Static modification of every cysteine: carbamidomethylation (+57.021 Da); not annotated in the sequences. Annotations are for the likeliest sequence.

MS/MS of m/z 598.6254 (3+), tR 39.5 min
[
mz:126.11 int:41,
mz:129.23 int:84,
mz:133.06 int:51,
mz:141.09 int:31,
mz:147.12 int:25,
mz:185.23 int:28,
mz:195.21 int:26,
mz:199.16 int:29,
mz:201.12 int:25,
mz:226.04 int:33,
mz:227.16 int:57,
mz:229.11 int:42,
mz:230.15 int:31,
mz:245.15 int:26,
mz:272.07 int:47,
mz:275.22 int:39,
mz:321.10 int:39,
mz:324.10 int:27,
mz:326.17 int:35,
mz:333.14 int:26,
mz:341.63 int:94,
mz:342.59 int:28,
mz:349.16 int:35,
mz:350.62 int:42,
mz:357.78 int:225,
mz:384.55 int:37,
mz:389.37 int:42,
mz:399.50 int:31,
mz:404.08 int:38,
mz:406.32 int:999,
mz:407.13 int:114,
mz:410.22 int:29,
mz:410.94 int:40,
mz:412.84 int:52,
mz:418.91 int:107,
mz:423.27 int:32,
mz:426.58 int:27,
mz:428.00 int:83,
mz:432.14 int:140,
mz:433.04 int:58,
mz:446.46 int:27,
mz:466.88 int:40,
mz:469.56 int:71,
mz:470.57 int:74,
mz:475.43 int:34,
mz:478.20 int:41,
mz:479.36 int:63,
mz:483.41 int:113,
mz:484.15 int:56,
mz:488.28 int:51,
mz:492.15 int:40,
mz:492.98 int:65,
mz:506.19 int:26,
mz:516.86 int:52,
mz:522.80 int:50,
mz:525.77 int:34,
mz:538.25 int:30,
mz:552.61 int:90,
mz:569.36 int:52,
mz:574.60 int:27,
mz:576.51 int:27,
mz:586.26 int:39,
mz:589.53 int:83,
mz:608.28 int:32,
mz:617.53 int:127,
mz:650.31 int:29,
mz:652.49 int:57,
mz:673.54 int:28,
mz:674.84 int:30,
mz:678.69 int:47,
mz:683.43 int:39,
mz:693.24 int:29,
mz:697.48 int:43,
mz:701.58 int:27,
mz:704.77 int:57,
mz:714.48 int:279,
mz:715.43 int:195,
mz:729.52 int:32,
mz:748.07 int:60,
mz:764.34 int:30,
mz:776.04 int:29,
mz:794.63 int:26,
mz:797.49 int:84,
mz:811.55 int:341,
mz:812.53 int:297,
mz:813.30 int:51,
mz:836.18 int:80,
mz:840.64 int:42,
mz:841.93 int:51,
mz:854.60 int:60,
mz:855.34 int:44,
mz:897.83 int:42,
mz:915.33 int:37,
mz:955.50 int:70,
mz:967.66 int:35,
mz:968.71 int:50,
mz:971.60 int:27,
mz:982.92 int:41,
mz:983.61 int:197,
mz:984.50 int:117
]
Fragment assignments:
y3	389.37
y5	617.53
y6	714.48
y6²⁺	357.78
y7	811.55
y7²⁺	406.32
b3	432.14
b5	586.26
b6	683.43
b7	797.49
b8	854.60
b8²⁺	428.00
b9	983.61
b11²⁺	589.53
b8-H2O²⁺	418.91
b9-H2O²⁺	483.41
b9 13C	984.50
ID: DCRPGPNGEPPEVLTR - 0.99
PTMs: only the fixed ones
Chemical formula: C74H120N24O26S
Theoretical neutral mass: 1792.8526 Da
Mass error: +1.0 ppm
Precursor neutral mass: 1792.854 Da
Residues the ladder does not order: D1-R3, P4-G5, E12-V13, L14-R16

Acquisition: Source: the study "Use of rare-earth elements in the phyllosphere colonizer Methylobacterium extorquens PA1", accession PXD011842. Sample: Methylorubrum extorquens PA1. Digestion of the proteins employed trypsin. Measured on Orbitrap Fusion (HCD). Fragment m/z values are accurate only to about 0.5.